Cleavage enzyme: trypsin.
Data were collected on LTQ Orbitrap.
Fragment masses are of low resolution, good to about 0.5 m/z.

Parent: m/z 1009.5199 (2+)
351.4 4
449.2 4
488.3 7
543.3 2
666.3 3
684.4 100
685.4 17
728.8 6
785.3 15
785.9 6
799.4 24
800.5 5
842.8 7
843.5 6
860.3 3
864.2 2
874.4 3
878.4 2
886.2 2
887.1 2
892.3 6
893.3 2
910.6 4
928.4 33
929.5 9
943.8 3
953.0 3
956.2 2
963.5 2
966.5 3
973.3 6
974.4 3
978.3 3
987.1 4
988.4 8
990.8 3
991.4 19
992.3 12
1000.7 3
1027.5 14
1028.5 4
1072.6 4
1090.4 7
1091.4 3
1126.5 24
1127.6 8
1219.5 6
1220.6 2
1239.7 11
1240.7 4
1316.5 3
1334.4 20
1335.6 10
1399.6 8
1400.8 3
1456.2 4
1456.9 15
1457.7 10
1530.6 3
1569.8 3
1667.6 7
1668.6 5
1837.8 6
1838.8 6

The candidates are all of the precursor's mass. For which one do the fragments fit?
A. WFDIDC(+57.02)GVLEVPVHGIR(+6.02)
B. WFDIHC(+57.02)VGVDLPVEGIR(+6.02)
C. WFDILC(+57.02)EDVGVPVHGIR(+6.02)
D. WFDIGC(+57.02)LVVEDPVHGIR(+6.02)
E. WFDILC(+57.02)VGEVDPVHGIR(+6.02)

D = WFDIGC(+57.02)LVVEDPVHGIR(+6.02). Series b and y, matched ions: 13 for A, 9 for B, 13 for C, 23 for D and 17 for E.

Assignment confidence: 0.99
Peaks accounted for:
  684.4 y6
  928.4 y8
  799.4 y7
  1126.5 y10
  1334.4 b11
  991.4 b8
  685.4 y6 iso1
  785.3 y14^2
  1456.9 y13
  1027.5 y9
  992.3 b8 iso1
  1239.7 y11
  1457.7 y13 iso1
  1335.6 b11 iso1
  929.5 y8 iso1
  1127.6 y10 iso1
  1399.6 y12
  1090.4 b9
  842.8 y15^2
  488.3 y4
  1219.5 b10
  728.8 y13^2
  973.3 b8-18
  892.3 b7
  1837.8 b16
  1838.8 b16 iso1
  800.5 y7 iso1
  449.2 b3
  1072.6 b9-18
  1240.7 y11 iso1
  1028.5 y9 iso1
  1569.8 y14
  1091.4 b9 iso1
  1530.6 b13
  1316.5 b11-18
  874.4 b7-18
  666.3 y6-18
  893.3 b7 iso1
  1220.6 b10 iso1